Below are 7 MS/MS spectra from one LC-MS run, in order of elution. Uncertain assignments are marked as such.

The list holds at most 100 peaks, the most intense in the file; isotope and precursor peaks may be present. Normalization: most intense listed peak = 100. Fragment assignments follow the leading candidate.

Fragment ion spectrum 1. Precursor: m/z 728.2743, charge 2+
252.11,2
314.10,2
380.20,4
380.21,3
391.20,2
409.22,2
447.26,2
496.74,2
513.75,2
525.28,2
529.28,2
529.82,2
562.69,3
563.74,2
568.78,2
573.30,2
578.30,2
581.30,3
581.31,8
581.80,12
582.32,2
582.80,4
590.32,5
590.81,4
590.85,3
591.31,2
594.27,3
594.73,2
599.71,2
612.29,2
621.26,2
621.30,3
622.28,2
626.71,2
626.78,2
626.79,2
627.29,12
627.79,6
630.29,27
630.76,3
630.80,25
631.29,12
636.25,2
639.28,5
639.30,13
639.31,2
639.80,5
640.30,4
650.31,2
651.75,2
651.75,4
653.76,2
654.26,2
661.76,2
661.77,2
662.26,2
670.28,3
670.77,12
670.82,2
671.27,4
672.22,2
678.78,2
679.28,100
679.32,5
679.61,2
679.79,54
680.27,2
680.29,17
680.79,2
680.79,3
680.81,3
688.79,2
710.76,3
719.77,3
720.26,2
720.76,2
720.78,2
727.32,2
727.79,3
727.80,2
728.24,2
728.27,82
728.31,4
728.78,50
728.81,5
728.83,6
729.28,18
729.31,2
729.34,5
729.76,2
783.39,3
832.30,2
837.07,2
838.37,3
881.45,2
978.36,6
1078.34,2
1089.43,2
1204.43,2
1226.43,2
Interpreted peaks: no ion series assigned
Best candidate: no reliable match

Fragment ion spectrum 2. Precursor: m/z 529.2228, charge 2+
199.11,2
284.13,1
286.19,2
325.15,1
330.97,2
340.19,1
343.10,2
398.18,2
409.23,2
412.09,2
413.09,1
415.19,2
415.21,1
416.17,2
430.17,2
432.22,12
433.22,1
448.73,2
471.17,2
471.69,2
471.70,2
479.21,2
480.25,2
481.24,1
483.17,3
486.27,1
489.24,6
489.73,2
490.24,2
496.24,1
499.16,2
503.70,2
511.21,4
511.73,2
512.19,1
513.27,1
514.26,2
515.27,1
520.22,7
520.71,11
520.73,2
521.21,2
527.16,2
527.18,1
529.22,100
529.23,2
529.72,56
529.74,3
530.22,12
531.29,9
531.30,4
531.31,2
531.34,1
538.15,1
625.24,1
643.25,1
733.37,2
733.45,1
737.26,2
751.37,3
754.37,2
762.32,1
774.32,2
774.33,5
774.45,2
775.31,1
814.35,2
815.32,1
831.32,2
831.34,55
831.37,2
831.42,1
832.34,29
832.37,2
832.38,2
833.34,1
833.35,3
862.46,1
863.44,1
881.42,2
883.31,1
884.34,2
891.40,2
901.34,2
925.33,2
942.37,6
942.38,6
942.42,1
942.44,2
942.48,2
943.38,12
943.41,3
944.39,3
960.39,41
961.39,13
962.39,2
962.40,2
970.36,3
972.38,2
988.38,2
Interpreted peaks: 432.22 y3; 531.29 y4; 774.32 y5; 831.34 y6; 416.17 y6(2+); 960.39 y7; 284.13 b3; 527.16 b4; 883.31 b7; 415.19 y3-NH3; 513.27 y4-H2O; 514.26 y4-NH3; 942.37 y7-H2O; 943.38 y7-NH3; 471.69 y7-H2O(2+); 737.26 b6-NH3; 199.11 a2; 499.16 a4; 520.22 p-H2O(2+); 520.71 p-NH3(2+); 529.22 p(2+); 343.10 int. Y[+79.9663]V; 471.17 int. Y[+79.9663]VQ; 433.22 y3 13C; 515.27 y4-NH3 13C; 521.21 p-NH3(2+) 13C; 529.72 p(2+) 13C; 530.22 p(2+) 13C2; 775.31 y5 13C; 832.34 y6 13C; 944.39 y7-NH3 13C; 961.39 y7 13C; 962.39 y7 13C2
Best candidate: PEGY[+79.9663]VQER
Conf.: 0.99
Close rivals: none close
Modified residues: phosphorylation on Y4; Molecular formula: C42H65N12O18P; Theoretical neutral mass: 1056.4277 Da; Taxon: Aequorea victoria

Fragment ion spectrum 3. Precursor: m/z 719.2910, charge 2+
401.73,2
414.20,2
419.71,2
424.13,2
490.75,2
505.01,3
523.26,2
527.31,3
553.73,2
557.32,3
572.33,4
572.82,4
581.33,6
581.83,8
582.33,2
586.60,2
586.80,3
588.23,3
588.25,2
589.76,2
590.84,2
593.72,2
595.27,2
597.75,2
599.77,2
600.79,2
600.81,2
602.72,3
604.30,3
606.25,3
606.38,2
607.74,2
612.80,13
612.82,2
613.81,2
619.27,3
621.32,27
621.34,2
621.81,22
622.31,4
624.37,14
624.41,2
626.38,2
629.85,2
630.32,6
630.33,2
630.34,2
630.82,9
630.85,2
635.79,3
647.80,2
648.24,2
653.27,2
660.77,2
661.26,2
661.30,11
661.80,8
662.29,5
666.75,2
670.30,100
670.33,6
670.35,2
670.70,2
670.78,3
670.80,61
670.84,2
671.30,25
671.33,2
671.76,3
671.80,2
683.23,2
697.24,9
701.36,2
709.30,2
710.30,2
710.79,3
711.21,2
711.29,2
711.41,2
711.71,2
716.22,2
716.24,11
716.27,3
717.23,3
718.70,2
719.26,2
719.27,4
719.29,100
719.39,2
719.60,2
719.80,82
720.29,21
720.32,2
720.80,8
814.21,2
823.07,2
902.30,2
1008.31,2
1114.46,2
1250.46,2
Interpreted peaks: 527.31 y5; 624.37 y6; 1114.46 y9; 635.79 y10(2+); 814.21 b5; 1008.31 b7; 602.72 b9(2+); 586.80 y10-H3PO4(2+); 553.73 b9-H3PO4(2+); 593.72 b9-H2O(2+); 670.30 p-H3PO4(2+); 719.29 p(2+); 719.80 p(2+) 13C
Best candidate: S[+79.9663]RS[+79.9663]RS[+79.9663]PPPVSK
Conf.: 0.55
Close rivals: none close

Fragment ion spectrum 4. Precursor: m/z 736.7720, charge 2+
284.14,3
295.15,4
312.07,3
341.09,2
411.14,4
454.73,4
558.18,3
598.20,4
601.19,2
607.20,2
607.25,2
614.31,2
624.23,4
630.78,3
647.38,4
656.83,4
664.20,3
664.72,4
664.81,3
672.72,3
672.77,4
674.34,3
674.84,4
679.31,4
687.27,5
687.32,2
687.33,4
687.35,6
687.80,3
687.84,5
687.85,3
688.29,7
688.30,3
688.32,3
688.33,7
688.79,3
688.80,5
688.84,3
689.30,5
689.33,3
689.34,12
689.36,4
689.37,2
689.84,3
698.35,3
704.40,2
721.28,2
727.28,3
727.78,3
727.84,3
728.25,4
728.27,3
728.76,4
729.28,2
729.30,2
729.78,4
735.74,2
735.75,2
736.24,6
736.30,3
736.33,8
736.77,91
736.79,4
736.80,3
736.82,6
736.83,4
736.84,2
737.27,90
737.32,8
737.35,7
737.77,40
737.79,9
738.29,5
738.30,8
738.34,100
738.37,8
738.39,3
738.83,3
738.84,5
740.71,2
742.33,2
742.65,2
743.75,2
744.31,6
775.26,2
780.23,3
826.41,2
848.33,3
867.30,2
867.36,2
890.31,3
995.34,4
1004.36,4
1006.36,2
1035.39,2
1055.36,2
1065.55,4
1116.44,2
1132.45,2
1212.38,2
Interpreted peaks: 607.25 y5; 744.31 y6; 1132.45 y9; 341.09 b2; 995.34 b7; 1212.38 b9; 727.28 y6-NH3; 728.25 p-NH3(2+); 736.77 p(2+); 728.76 p-NH3(2+) 13C
Best candidate: PY[+79.9663]VC[+57.0215]EHEGC[+57.0215]NK
Conf.: 0.75
Close rivals: none close

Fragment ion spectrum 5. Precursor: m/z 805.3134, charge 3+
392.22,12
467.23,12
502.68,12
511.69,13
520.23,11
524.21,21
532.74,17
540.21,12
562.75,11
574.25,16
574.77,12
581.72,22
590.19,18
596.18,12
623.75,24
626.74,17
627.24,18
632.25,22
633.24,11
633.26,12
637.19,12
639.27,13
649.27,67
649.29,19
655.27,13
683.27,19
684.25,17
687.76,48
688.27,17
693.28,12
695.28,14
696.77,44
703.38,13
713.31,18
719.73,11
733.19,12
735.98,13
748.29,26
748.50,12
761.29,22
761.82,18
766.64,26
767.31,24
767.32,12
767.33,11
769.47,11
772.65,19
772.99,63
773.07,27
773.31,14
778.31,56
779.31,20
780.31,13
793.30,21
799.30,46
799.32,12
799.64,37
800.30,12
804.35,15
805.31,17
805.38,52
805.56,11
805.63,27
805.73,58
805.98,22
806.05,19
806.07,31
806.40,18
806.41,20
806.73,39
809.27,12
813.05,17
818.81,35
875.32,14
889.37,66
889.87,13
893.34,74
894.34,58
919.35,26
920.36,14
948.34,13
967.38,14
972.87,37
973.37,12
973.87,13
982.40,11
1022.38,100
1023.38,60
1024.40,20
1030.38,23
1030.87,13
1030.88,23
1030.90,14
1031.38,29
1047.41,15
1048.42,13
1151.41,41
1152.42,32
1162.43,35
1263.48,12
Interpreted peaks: 649.27 y5; 893.34 y7; 1022.38 y8; 511.69 y8(2+); 1151.41 y9; 1263.48 b13; 875.32 y7-H2O; 799.30 p-H2O(3+); 805.31 p(3+); 799.64 p-H2O(3+) 13C; 805.63 p(3+) 13C; 894.34 y7 13C; 1023.38 y8 13C; 1152.42 y9 13C
Best candidate: ASC[+57.0215]AEETDGGVEGEEEDKEEED
Conf.: 0.55
Close rivals: none close

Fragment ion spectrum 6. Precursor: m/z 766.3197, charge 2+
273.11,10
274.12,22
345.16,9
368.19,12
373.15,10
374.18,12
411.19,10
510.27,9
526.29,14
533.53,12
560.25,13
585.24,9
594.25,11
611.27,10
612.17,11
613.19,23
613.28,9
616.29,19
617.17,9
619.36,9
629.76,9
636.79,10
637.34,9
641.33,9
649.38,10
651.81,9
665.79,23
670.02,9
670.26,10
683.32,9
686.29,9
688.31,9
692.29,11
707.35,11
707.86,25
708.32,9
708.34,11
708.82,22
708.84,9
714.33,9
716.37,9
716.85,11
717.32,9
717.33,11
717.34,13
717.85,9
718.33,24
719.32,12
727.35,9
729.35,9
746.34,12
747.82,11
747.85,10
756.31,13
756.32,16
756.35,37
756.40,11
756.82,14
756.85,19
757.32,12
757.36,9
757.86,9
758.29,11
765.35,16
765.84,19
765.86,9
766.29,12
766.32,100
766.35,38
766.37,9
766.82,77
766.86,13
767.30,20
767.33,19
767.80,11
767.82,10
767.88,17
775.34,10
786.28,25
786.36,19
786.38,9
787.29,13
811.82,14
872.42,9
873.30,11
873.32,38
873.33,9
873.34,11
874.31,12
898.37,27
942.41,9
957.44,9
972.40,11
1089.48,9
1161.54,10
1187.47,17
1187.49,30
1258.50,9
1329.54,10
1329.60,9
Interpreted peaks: 786.28 y7; 873.32 y8; 972.40 y9; 1187.47 y12; 594.25 y12(2+); 1258.50 y13; 629.76 y13(2+); 1329.54 y14; 274.12 b3; 345.16 b4; 560.25 b7; 746.34 b9; 688.31 y7-H3PO4; 775.34 y8-H3PO4; 585.24 y12-H2O(2+); 616.29 y14-H3PO4(2+); 651.81 y15-H3PO4(2+); 692.29 y15-NH3(2+); 717.33 p-H3PO4(2+); 766.32 p(2+); 766.82 p(2+) 13C; 787.29 y7 13C; 874.31 y8 13C
Best candidate: MAAAGGTVSGPSS[+79.9663]AC[+57.0215]K
Conf.: 0.50
Close rivals: MAAAGGTVSGPS[+79.9663]SAC[+57.0215]K (confidence 0.45)
The site of the modification is ambiguous.
Taxon: Homo sapiens

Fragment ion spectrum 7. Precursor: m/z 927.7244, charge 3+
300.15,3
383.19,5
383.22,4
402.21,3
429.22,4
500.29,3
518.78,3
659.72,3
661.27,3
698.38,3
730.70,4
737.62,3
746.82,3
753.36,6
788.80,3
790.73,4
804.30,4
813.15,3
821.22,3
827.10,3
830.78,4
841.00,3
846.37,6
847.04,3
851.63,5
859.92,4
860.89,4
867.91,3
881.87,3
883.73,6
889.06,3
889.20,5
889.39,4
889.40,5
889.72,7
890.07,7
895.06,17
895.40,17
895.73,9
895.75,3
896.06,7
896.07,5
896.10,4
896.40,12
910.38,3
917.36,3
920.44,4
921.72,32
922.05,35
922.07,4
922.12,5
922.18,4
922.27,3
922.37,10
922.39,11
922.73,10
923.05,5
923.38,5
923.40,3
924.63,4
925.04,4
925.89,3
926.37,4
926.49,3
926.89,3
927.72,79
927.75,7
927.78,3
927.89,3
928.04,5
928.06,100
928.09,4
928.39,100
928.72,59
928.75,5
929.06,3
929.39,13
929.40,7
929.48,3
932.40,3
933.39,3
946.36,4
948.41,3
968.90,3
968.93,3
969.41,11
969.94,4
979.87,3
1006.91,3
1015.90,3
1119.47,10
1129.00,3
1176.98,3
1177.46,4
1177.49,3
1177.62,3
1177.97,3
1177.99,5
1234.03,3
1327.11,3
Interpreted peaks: 753.36 y6; 881.87 y15(2+); 968.90 y17(2+); 1119.47 y20(2+); 1176.98 y21(2+); 846.37 y23(3+); 932.40 b9; 895.06 p-H3PO4(3+); 921.72 p-H2O(3+); 927.72 p(3+); 895.40 p-H3PO4(3+) 13C; 895.73 p-H3PO4(3+) 13C2; 896.06 p-H3PO4(3+) 13C3; 896.07 p-H3PO4(3+) 13C3; 922.05 p-H2O(3+) 13C; 1177.49 y21(2+) 13C; 1177.99 y21(2+) 13C2
Best candidate: EDALDDSVSSSS[+79.9663]VHAS[+79.9663]PLASS[+79.9663]PVRK
Conf.: 0.15
Close rivals: EDALDDSVSSS[+79.9663]SVHAS[+79.9663]PLASS[+79.9663]PVRK (confidence 0.10); EDALDDSVSSSSVHAS[+79.9663]PLAS[+79.9663]S[+79.9663]PVRK (confidence 0.05)
The site of the modification is ambiguous.

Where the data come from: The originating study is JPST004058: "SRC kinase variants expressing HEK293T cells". The analysed material came from Homo sapiens. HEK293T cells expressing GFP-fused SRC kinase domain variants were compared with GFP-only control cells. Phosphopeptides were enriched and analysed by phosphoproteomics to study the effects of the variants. The sample: strain: HEK293T; material: cell lysate; extract: TiO2 phosphopeptide enrichment. Digested with trypsin.